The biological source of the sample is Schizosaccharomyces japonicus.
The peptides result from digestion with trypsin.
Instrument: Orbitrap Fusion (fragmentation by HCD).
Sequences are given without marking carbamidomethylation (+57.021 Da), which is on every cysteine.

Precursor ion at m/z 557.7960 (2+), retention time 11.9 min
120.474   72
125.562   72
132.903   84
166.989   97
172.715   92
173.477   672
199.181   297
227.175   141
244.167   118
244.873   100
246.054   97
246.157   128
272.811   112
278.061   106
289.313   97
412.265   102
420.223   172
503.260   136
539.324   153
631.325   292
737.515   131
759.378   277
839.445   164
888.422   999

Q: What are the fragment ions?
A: {"246.16": "y(2)+", "503.26": "y(4)+", "631.33": "y(5)+", "759.38": "y(6)+", "888.42": "y(7)+", "227.18": "b(2)+", "199.18": "a(2)+"}

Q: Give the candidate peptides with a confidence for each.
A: LLEQQQEAR - almost certain